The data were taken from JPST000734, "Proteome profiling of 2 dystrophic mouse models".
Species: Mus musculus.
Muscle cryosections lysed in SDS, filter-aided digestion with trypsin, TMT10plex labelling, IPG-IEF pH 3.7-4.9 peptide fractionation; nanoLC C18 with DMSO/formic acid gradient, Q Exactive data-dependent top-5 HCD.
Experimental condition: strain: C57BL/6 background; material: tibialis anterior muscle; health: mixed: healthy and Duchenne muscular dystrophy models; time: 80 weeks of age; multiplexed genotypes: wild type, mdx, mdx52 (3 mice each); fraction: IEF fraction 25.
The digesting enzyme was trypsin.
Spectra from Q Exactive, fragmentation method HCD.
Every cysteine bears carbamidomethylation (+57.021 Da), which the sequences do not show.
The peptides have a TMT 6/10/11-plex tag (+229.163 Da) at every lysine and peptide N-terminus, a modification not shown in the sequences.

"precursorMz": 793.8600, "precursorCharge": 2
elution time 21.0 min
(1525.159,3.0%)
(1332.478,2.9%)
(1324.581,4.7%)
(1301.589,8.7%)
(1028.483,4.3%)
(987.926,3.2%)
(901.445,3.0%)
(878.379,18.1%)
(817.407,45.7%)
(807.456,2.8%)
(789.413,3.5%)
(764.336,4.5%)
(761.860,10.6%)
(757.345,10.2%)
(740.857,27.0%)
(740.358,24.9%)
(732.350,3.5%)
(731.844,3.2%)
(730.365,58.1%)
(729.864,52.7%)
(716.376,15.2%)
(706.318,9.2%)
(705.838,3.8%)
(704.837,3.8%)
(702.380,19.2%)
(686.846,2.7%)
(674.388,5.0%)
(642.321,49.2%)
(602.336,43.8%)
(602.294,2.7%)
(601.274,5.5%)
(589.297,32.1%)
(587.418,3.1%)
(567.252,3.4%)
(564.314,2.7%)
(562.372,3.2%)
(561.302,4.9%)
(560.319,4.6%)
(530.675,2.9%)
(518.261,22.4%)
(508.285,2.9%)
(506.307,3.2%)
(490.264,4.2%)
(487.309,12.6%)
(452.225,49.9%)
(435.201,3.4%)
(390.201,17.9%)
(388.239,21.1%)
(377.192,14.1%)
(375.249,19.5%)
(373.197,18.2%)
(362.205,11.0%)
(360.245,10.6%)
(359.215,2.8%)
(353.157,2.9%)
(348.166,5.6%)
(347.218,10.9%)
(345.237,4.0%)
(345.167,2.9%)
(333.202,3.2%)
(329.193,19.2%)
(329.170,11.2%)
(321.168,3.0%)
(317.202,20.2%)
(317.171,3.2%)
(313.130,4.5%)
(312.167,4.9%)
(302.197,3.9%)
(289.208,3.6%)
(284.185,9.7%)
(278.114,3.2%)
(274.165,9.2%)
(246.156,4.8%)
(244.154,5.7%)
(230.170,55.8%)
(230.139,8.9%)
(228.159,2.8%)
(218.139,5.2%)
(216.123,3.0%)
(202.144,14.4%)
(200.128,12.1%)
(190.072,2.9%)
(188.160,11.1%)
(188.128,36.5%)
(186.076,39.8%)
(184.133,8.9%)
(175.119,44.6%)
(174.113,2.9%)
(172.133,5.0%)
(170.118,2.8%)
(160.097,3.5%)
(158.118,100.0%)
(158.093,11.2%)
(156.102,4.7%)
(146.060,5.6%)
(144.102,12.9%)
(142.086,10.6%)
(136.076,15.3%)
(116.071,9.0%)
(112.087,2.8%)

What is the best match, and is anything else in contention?
CQALDM[+15.9949]TEM[+15.9949]AR
Match probability: 95%

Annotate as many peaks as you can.
112.087 (immonium R-NH3) | 158.093 (y1-NH3) | 175.119 (y1) | 230.170 (intact tag) | 246.156 (y2) | 329.193 (y3-CH4SO) | 362.205 (a1) | 390.201 (b1) | 490.264 (a2) | 518.261 (b2) | 561.302 (a3) | 589.297 (b3) | 674.388 (a4) | 702.380 (b4) | 706.318 (y6-CH4SO) | 761.860 (precursor-CH4SO++) | 789.413 (a5) | 817.407 (b5)

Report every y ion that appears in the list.
y1 and y2.

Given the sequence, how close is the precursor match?
The mass error is -3.0 ppm, as the calculated m/z is 793.8623.